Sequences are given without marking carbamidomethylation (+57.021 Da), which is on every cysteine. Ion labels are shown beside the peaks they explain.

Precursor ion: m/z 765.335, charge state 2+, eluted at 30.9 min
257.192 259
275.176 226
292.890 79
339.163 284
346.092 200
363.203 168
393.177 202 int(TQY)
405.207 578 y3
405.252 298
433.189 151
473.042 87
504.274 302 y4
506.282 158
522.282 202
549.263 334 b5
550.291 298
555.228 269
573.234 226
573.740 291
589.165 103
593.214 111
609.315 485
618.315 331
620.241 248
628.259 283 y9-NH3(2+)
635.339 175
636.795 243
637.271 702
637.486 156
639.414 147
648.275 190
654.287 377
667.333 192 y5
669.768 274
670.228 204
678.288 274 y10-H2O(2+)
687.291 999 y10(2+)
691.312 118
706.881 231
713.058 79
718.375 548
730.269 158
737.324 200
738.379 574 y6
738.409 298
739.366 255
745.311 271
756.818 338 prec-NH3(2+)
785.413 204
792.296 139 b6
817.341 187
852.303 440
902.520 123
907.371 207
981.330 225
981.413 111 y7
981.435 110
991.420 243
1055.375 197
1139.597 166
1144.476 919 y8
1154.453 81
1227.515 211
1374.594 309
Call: GVTQYY[Phospho]AYVTER, 99%
Elemental formula: C66H97N16O24P
Monoisotopic mass: 1528.6599 Da
Matched intensity: 31%
Bond coverage: 7 of 11
Neutral mass: 1528.655 Da
Residues the ladder does not order: G1-V2, T3-Q4, T10-R12

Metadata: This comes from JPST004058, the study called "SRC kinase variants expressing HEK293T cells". The origin of the sample is Homo sapiens. Conditions of this sample: strain: HEK293T; material: cell lysate; extract: TiO2 phosphopeptide enrichment. Enzyme: trypsin.